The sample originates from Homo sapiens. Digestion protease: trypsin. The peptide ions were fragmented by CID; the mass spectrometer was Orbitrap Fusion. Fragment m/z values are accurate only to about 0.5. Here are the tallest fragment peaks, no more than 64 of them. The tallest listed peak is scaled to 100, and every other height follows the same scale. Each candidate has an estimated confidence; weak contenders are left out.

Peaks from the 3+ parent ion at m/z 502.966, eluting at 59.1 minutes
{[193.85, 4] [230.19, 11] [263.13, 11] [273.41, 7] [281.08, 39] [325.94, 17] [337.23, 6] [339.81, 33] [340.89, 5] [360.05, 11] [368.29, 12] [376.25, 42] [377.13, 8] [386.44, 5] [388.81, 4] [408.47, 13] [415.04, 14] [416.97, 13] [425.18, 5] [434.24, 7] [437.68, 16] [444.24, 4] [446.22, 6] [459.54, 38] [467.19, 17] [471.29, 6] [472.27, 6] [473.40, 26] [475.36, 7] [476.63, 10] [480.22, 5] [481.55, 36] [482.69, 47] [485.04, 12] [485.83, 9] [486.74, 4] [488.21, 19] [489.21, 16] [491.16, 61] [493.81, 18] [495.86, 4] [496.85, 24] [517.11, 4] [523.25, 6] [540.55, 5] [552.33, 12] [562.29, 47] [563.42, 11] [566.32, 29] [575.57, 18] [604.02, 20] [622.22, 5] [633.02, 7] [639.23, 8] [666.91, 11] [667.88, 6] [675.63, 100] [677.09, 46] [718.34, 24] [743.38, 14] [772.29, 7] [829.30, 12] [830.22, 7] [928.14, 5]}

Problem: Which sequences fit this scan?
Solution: [TMT6plex]-RYEGPLWK[TMT6plex]
Estimated probability: 99%

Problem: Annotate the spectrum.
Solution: y3 = 675.63 | y2 = 562.29 | y1 = 376.25 | b3(2+) = 339.81 | b7(2+) = 566.32 | b6(2+) = 473.40 | b5(2+) = 416.97 | y7-18(2+) = 552.33 | y5 = 829.30 | b4(2+) = 368.29 | y2+i = 563.42 | y1+i = 377.13 | y5+i = 830.22 | b1(2+) = 193.85

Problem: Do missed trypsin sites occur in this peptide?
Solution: 1 missed, following R1.

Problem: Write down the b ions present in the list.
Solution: b1, b3, b4, b5, b6 and b7.

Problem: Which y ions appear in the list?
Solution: y1, y2, y3 and y5.

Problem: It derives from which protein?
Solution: Oxysterol-binding protein-related protein 1 (OSBPL1A, Q9BXW6), residues 237 to 244.